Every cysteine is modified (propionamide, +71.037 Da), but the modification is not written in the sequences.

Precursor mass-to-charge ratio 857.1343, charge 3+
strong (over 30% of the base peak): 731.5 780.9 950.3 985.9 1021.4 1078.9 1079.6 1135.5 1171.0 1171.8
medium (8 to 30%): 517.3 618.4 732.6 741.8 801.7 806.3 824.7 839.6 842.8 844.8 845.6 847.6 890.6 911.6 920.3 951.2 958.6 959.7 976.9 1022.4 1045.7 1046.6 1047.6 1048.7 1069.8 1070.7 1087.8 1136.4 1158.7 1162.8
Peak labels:
- y4, 517.3
- y5, 618.4
- y6, 731.5
- y7, 844.8
- y8, 958.6
- y9, 1087.8
- y10, 1158.7
- y17^2+, 950.3
- y18^2+, 985.9
- y19^2+, 1021.4
- y20^2+, 1078.9
- y21^2+, 1135.5
- y22^2+, 1171.0
- y22^3+, 780.9
- b15^2+, 741.8
- b18^2+, 920.3
- b19^2+ or y18-H2O^2+, 976.9
- y6 M+1, 732.6
- y8 M+1, 959.7
Proposed peptide: TQAIDAAGIKDKAQAENLLTQTLR, 0.99
Chemical formula: C109H189N33O38 | Calculated monoisotopic mass: 2568.3871 Da | Precursor mass error: -2.4 ppm | Share of listed intensity explained: 61% | Backbone bonds with an ion: 13 of 23

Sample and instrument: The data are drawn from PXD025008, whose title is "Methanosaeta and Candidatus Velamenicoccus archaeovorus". Recorded for this sample: run type: fraction series; organism: Methanosaeta and Candidatus Velamenicoccus archaeovorus (enrichment culture); material: cells; medium: methanogenic medium with limonene as carbon source; extract: 10 000 S pellet (10kS cells); fraction: gel slice 10. The sample was digested using trypsin. Acquired on LTQ Orbitrap Velos with CID. Fragment m/z values are accurate only to about 0.5.